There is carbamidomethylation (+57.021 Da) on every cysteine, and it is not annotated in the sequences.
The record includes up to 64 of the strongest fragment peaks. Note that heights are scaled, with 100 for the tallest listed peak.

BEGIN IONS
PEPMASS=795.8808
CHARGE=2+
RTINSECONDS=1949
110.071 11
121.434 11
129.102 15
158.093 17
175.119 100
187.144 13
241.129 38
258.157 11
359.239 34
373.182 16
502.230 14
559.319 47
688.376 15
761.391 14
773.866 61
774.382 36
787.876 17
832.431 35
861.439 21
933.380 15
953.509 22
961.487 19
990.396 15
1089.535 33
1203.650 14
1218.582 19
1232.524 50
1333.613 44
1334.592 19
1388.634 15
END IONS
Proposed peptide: TRDEQEACVE[Methyl]AVR[Methyl] (strong, 85%)
Modified residues: methylation on E10 and methylation on R13; Error: +0.2 ppm; Bonds covered: 8 of 12; Source protein: Pyrroloquinoline-quinone synthase (pqqC, A0A1I7NW24); Stretches of unproven order: T1-R2, V9-E10, A11-R13
Annotated peaks: y3 at 359.239; y6 at 761.391; y7 at 832.431; y8 at 961.487; y9 at 1089.535; y10 at 1218.582; y11 at 1333.613; b2 at 258.157; b3 at 373.182; b4 at 502.230; b8 at 990.396; b10 at 1232.524; b2-NH3 at 241.129

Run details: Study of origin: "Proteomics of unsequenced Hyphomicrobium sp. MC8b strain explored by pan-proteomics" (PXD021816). Sample from Hyphomicrobium sp. MC8b. The sample: strain: MC8b; material: cells; medium: mineral minimal medium; time: exponential phase; genome: PRJEB40967. Digestion of the proteins employed trypsin. Instrument for these spectra: Q Exactive HF.